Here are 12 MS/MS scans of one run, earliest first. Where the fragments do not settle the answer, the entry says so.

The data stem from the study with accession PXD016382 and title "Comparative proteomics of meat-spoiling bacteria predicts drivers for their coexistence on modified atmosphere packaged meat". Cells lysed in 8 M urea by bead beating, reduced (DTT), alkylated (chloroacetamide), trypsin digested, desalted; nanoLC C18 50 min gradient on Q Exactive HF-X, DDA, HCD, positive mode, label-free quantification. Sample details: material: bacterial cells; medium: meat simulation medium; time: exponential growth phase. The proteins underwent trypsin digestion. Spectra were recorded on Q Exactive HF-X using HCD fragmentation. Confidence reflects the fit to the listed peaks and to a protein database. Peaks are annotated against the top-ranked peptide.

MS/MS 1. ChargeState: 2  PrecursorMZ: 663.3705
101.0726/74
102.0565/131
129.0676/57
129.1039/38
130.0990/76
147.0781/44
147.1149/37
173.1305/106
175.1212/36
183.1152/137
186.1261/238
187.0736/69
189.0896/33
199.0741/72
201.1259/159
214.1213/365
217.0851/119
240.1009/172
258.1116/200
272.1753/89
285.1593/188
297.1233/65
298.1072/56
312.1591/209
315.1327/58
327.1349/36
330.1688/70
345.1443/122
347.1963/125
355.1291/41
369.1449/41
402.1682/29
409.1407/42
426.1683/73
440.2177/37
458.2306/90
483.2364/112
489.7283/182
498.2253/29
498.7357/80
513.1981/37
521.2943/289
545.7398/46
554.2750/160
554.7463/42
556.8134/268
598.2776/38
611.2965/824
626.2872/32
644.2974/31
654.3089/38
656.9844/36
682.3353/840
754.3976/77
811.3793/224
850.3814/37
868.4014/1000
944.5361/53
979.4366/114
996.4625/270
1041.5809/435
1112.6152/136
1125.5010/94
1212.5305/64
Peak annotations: y1 +K (147.1149) | y9 (944.5361) | y10 +P (1041.5809) | y10++ (521.2943) | y11 +A (1112.6152) | y11++ (556.8134) | b2 +NV (214.1213) | b3 +A (285.1593) | y1-H2O (129.1039) | a2 (186.1261)
Proposed sequence: NVAPTADRPGVTK, probability 90%
Modifications: none
Calculated monoisotopic mass: 1324.7099 Da
Precursor error: +12.5 ppm
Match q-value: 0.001

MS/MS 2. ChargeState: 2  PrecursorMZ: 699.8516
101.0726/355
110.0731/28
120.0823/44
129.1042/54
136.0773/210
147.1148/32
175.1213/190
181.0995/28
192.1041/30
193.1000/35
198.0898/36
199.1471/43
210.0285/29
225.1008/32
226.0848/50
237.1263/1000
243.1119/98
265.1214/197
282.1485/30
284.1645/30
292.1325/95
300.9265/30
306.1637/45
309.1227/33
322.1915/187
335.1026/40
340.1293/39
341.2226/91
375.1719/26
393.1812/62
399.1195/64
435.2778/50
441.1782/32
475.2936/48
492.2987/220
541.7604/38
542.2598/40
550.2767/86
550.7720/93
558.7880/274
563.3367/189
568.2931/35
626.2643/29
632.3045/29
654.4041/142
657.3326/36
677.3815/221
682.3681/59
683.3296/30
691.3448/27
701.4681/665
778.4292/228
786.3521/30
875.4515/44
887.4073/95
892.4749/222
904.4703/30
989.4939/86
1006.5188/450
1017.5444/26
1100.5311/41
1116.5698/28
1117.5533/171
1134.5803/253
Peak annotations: y1 +R (175.1213) | y2 +F (322.1915) | y3 +L (435.2778) | y4 +G (492.2987) | y5 +A (563.3367) | y6 +N (677.3815) | y7 +T (778.4292) | y8 +N (892.4749) | y9 +N (1006.5188) | y10 +Q (1134.5803) | b2 +TY (265.1214) | b3 +Q (393.1812) | y8-NH3 (875.4515) | y9-NH3 (989.4939) | y10-H2O (1116.5698) | y10-NH3 (1117.5533) | y10-H2O++ (558.7880) | b3-H2O (375.1719) | a2 (237.1263) | internal QN (243.1119) | internal YQ (292.1325) | Q immonium (101.0726) | F immonium (120.0823) | Y immonium (136.0773)
Proposed sequence: TYQNNTNAGLFR, probability 99%
Modifications: none
Calculated monoisotopic mass: 1397.6688 Da
Precursor error: +14.2 ppm
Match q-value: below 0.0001

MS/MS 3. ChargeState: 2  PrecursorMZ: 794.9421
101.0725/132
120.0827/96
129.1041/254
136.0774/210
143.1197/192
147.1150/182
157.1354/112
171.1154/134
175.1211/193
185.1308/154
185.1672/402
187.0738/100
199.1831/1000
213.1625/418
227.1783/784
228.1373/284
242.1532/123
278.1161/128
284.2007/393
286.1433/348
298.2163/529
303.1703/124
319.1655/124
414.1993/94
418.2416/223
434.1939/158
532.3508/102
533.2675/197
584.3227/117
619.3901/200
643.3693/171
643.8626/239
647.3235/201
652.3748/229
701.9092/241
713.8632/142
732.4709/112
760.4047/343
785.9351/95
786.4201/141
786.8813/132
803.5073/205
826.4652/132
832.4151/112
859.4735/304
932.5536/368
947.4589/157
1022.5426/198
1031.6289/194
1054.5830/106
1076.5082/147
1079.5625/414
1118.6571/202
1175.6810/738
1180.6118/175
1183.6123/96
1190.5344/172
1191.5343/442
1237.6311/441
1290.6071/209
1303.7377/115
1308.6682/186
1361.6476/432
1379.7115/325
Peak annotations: y1 +K (147.1150) | y5 (532.3508) | y6 +S (619.3901) | y7 +L (732.4709) | y8 +A (803.5073) | y9 +E (932.5536) | y10 +V (1031.6289) | y11 +S (1118.6571) | y12 +G (1175.6810) | y13 +Q (1303.7377) | y13++ (652.3748) | y14++ +V (701.9092) | b2 +AD (187.0738) | b3 +V (286.1433) | b4 +Q (414.1993) | y1-H2O (129.1041) | y13-H2O++ (643.3693) | y13-NH3++ (643.8626) | p-H2O++ (785.9351) | p-NH3++ (786.4201) | Q immonium (101.0725)
Proposed sequence: ADVQGSVEALSGSLKK, probability 99%
Modifications: none
Calculated monoisotopic mass: 1587.8468 Da
Precursor error: +14.4 ppm
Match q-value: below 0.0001
Probably mixed in: LIAVDENGEIVDGDK/2 at m/z 793.91, with b2 (227.1783) | b3 (298.2163) | y3 (319.1655) | y4 (434.1939) | y5 (533.2675) | y8 (832.4151) | y11 (1190.5344)

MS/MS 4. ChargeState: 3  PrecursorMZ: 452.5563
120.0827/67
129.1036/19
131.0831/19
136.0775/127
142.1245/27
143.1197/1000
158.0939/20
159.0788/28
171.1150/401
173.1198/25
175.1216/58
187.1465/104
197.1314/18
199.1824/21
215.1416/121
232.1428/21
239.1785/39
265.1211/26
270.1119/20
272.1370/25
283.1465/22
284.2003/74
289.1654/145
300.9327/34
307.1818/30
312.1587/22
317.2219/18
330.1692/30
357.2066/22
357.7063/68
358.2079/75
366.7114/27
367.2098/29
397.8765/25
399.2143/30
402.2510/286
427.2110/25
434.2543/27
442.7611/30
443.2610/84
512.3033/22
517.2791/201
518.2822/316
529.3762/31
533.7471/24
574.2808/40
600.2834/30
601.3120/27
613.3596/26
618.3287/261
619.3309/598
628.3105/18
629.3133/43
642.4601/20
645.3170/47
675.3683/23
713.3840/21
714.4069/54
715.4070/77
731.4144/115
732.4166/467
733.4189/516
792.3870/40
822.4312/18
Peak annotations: y1 +R (175.1216) | y3 +HD (427.2110) | y4 +F (574.2808) | y5 +A (645.3170) | y6 +F (792.3870) | b2 +TG (159.0788) | y1-NH3 (158.0939) | y2-H2O (272.1370) | y8-H2O++ (533.7471) | a2 (131.0831) | F immonium (120.0827) | Y immonium (136.0775)
Proposed sequence: TGIEYFAFHDR, probability 90%
Modifications: none
Calculated monoisotopic mass: 1354.6306 Da
Precursor error: +12.1 ppm
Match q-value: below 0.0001
Organism: Leuconostoc gelidum

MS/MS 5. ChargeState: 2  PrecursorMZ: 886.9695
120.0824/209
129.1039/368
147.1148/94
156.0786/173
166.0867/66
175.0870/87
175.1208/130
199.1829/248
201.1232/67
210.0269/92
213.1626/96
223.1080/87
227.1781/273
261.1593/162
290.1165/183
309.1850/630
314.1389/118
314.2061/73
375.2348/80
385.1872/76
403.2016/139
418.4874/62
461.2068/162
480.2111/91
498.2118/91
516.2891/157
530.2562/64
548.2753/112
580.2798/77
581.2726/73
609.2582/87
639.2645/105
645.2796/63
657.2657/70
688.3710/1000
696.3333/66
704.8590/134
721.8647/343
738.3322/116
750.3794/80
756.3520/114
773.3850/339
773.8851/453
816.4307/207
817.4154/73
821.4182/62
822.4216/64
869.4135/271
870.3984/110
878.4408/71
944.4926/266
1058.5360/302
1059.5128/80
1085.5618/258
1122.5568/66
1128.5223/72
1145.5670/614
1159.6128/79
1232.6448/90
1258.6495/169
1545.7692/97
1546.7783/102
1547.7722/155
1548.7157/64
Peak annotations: y1 +K (147.1148) | y10 (1085.5618) | y14 (1545.7692) | y14++ (773.3850) | b6 (688.3710) | y1-H2O (129.1039) | y2-NH3 (201.1232) | internal PSE (314.1389) | internal PSEF (461.2068) | F immonium (120.0824) | y14++ isotope (773.8851) | y14 isotope (1546.7783) | y14 2nd isotope (1547.7722)
Proposed sequence: KVPSEFPQEVLDDAAK, probability 60% / anything else, probability 40%

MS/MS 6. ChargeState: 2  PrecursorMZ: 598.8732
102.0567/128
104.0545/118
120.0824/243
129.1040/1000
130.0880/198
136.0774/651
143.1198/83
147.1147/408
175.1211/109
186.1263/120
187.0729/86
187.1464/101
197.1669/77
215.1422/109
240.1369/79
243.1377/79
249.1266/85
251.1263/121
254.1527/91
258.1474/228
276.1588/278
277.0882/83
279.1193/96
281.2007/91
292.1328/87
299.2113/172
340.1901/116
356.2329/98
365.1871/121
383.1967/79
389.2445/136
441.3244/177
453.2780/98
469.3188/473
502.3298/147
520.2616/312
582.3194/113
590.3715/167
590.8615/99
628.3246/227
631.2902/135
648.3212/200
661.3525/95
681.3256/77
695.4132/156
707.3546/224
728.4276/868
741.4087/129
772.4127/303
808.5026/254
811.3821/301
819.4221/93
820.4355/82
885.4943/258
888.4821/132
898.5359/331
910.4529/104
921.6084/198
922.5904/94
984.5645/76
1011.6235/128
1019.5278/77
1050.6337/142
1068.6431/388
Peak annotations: y1 +K (147.1147) | y2 +E (276.1588) | y3 +L (389.2445) | y4 +L (502.3298) | y6 +PE (728.4276) | y8 +GI (898.5359) | y9 +I (1011.6235) | y10 +G (1068.6431) | b2 +KG (186.1263) | b3 +I (299.2113) | b4 +G (356.2329) | b5 +I (469.3188) | b7 +PE (695.4132) | b8 +L (808.5026) | b10 +LE (1050.6337) | y1-H2O (129.1040) | y1-NH3 (130.0880) | y2-H2O (258.1474) | b3-H2O (281.2007) | a5 (441.3244) | internal IPE (340.1901) | internal IPEL (453.2780) | internal PELLE (582.3194) | E immonium (102.0567)
Proposed sequence: KGIGIPELLEK, probability 99%
Modifications: none
Calculated monoisotopic mass: 1195.7176 Da
Precursor error: +11.9 ppm
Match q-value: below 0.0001
Probably mixed in: KLNLDGMIVYQGANMK/3 at m/z 598.99, with y5 (520.2616) | y6 (648.3212) | b7 (772.4127) | y7 (811.3821) | b8 (885.4943) | y8 (910.4529) | b9 (984.5645)

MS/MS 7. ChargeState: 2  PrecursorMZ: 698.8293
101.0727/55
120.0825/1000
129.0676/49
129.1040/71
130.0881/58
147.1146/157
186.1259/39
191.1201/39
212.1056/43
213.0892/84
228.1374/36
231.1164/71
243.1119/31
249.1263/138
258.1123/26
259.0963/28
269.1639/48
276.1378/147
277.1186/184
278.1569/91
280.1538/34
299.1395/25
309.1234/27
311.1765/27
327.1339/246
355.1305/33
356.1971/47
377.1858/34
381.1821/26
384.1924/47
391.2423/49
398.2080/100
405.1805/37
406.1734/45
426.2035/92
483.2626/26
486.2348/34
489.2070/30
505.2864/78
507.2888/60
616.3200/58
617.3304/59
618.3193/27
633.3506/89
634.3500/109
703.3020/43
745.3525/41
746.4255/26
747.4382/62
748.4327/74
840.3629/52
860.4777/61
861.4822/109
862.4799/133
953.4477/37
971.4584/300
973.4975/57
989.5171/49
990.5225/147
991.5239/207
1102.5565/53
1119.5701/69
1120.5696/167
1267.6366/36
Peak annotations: y2 +HI (269.1639) | y3 +D (384.1924) | y4 +V (483.2626) | y8 (971.4584) | y8++ (486.2348) | b2 +DP (213.0892) | b3 +N (327.1339) | b4 +V (426.2035) | y8-H2O (953.4477) | b3-H2O (309.1234) | a3 (299.1395) | a4 (398.2080) | internal PNV (311.1765) | internal PEFD (489.2070) | internal PEFDVD (703.3020) | F immonium (120.0825)
Proposed sequence: DPNVPEFDVDHI, probability 99%
Modifications: none
Calculated monoisotopic mass: 1395.6307 Da
Precursor error: +9.6 ppm
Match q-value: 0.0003
Probably mixed in: GAFEENIQNLMK/2 at m/z 697.35, with b2 (129.0676) | y1 (147.1146) | b3 (276.1378) | y2 (278.1569) | y3 (391.2423) | b4 (405.1805) | y4 (505.2864) | y5 (633.3506) | y7 (860.4777) | y8 (989.5171)

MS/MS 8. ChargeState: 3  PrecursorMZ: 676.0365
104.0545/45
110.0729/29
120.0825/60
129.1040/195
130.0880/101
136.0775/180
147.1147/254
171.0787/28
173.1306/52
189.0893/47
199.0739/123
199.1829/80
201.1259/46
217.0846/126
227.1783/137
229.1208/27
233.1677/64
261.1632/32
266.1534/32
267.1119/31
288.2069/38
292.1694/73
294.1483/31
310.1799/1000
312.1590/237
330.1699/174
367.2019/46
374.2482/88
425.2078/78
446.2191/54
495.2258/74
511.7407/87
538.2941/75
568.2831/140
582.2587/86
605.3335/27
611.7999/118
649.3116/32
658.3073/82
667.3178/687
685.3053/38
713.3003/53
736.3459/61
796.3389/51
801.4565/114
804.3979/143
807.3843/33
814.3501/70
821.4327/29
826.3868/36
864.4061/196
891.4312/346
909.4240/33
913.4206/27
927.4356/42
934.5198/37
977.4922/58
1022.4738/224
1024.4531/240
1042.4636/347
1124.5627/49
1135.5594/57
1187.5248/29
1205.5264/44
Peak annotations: y2 +LR (288.2069) | y5 +TTD (605.3335) | y7 +PV (801.4565) | b7 (821.4327) | b8 +L (934.5198) | M immonium (104.0545) | F immonium (120.0825) | Y immonium (136.0775)
Proposed sequence: KTFEMIALYQPVTTDLR, probability 90%
Modifications: none
Calculated monoisotopic mass: 2025.0605 Da
Precursor error: +13.4 ppm
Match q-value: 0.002
Probably mixed in: ILFIGAGANDFGR/2 at m/z 675.87, with b2 (227.1783) | b3 (374.2482) | y7 (736.3459) | y8 (807.3843) | y9 (864.4061) | y10 (977.4922) | y11 (1124.5627)

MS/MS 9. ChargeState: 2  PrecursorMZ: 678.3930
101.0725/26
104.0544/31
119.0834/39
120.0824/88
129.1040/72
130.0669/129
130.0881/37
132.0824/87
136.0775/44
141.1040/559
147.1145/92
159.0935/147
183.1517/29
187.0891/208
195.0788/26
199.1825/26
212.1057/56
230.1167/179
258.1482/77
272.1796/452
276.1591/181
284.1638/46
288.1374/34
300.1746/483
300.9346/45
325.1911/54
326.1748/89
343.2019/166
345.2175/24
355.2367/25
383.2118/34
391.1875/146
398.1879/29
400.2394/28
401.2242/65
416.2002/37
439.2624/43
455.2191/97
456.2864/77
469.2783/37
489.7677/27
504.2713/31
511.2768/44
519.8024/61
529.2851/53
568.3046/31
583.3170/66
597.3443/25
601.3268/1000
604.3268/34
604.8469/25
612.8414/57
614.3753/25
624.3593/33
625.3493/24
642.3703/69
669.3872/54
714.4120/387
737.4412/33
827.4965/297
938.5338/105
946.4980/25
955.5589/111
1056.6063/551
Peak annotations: y1 +K (147.1145) | y2 +E (276.1591) | y3 +D (391.1875) | y4 +I (504.2713) | y5 +P (601.3268) | y6 +L (714.4120) | y7 +L (827.4965) | y8 +Q (955.5589) | y9 +T (1056.6063) | b2 +LW (300.1746) | b3 +T (401.2242) | b4 +Q (529.2851) | b5 +L (642.3703) | y1-H2O (129.1040) | y1-NH3 (130.0881) | y2-H2O (258.1482) | y5-H2O (583.3170) | y8-NH3 (938.5338) | y8-H2O++ (469.2783) | y9-H2O++ (519.8024) | y10-H2O++ (612.8414) | b3-H2O (383.2118) | b4-H2O (511.2768) | b5-H2O (624.3593) | b6-H2O (737.4412) | a2 (272.1796) | a5 (614.3753) | p-H2O++ (669.3872) | internal TQ-H2O (212.1057) | internal TQ (230.1167) | internal WT (288.1374) | internal TQL-H2O (325.1911) | internal PID (326.1748) | internal TQL (343.2019) | internal QLL (355.2367) | internal WTQ-H2O (398.1879) | internal WTQ (416.2002) | internal LPID (439.2624) | internal PIDE (455.2191) | internal TQLL (456.2864) | Q immonium (101.0725) | W immonium (159.0935)
Proposed sequence: LWTQLLPIDEK, probability 99%
Modifications: none
Calculated monoisotopic mass: 1354.7497 Da
Precursor error: +16.1 ppm
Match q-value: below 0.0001

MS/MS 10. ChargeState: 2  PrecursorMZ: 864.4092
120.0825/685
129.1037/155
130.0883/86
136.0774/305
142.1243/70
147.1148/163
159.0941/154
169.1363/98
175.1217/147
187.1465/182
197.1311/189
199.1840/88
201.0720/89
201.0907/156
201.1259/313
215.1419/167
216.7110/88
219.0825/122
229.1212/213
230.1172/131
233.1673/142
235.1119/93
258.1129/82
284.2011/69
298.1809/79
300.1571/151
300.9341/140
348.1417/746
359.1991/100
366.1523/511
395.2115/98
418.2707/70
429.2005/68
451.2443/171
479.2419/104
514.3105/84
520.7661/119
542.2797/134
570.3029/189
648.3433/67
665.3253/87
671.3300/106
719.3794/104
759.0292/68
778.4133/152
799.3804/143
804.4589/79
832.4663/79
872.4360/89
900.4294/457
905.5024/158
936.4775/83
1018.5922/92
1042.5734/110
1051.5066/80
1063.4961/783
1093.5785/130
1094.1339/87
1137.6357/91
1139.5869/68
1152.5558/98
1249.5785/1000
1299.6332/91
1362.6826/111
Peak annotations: y1 +R (175.1217) | y3 +GY (395.2115) | y4 +F (542.2797) | y5 +E (671.3300) | y6 +Q (799.3804) | y7 +T (900.4294) | y8 +Y (1063.4961) | y9 +W (1249.5785) | b2 +MS (219.0825) | b3 +F (366.1523) | b4 +I (479.2419) | b5 +W (665.3253) | b2-H2O (201.0720) | b3-H2O (348.1417) | a4 (451.2443) | internal TQ (230.1172) | internal SF (235.1119) | internal QE (258.1129) | F immonium (120.0825) | Y immonium (136.0774) | W immonium (159.0941)
Proposed sequence: MSFIWYTQEFGYR, probability 99%
Modifications: none
Calculated monoisotopic mass: 1726.7814 Da
Precursor error: +13.0 ppm
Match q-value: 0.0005

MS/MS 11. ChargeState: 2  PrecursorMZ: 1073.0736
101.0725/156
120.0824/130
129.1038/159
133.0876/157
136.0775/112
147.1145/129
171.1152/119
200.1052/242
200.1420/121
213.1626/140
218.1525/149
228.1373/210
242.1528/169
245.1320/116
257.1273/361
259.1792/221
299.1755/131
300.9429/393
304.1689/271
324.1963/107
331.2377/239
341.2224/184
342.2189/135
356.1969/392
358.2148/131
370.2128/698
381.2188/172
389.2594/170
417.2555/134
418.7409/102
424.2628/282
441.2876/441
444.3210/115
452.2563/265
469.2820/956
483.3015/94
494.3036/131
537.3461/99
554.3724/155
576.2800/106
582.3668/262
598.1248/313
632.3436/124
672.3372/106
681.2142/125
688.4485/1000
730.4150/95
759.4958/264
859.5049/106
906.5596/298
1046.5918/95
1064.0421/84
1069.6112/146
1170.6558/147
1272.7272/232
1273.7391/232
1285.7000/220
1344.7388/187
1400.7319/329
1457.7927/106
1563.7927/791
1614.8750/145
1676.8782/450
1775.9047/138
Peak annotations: y1 +K (147.1145) | y2 +A (218.1525) | y3 +L (331.2377) | y4 +I (444.3210) | y6 +PF (688.4485) | y8 +FA (906.5596) | y9 +Y (1069.6112) | y11 +DT (1285.7000) | y12 +D (1400.7319) | y13 +Y (1563.7927) | y14 +I (1676.8782) | b2 +LG (171.1152) | b3 +A (242.1528) | b4 +Q (370.2128) | b5 +V (469.2820) | b6 +I (582.3668) | y1-H2O (129.1038) | y2-H2O (200.1420) | b5-NH3 (452.2563) | a4 (342.2189) | a5 (441.2876) | a6 (554.3724) | internal AQ (200.1052) | internal VI (213.1626) | internal QV (228.1373) | internal PF (245.1320) | internal GAQ (257.1273) | internal AQV (299.1755) | internal QVI (341.2224) | internal GAQV (356.1969) | internal PFI (358.2148) | Q immonium (101.0725) | F immonium (120.0824) | Y immonium (136.0775)
Proposed sequence: LGAQVIYDDTYFAPFILAK, probability 90%
Modifications: none
Calculated monoisotopic mass: 2144.1194 Da
Precursor error: +6.2 ppm
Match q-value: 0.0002

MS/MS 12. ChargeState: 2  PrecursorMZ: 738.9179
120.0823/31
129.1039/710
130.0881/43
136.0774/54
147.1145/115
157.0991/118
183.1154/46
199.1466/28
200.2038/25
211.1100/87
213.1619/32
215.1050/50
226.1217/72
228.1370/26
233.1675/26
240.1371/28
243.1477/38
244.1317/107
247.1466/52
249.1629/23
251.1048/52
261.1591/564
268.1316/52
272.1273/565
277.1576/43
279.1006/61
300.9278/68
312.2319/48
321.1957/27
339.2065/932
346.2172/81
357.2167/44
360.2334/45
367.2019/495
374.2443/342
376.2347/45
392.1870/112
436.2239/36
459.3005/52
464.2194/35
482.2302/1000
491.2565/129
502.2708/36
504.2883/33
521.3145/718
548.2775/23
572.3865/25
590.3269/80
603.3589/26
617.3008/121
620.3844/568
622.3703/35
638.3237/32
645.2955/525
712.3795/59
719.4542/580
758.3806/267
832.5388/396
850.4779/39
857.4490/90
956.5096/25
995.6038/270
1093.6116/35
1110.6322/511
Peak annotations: y1 +K (147.1145) | y2 +N (261.1591) | y3 +L (374.2443) | y4 +F (521.3145) | y5 +V (620.3844) | y6 +V (719.4542) | y6++ (360.2334) | y7 +L (832.5388) | y8 +Y (995.6038) | y9 +D (1110.6322) | b2 +(-17.03)-QV (211.1100) | b3 +G (268.1316) | b4 +V (367.2019) | b5 +D (482.2302) | b6 +Y (645.2955) | b7 +L (758.3806) | b8 +V (857.4490) | y1-H2O (129.1039) | y1-NH3 (130.0881) | y2-H2O (243.1477) | y2-NH3 (244.1317) | y3-NH3 (357.2167) | y4-NH3 (504.2883) | y5-NH3 (603.3589) | y9-NH3 (1093.6116) | b3-NH3 (251.1048) | b5-H2O (464.2194) | a2 (183.1154) | a3 (240.1371) | a4 (339.2065) | a6 (617.3008) | internal VG (157.0991) | internal VV (199.1466) | internal LV (213.1619) | internal VD (215.1050) | internal LN (228.1370) | internal VF (247.1466) | internal YL-CO (249.1629) | internal GVD (272.1273) | internal YL (277.1576) | internal DY (279.1006) | internal LVV (312.2319) | internal VVF (346.2172) | internal DYL (392.1870) | internal LVVF (459.3005) | internal VDYL (491.2565) | F immonium (120.0823) | Y immonium (136.0774)
Proposed sequence: (-17.03)-QVGVDYLVVFLNK, probability 99%
Modifications: cyclisation to pyroglutamate on the N-terminus
Calculated monoisotopic mass: 1475.8024 Da
Precursor error: +12.7 ppm
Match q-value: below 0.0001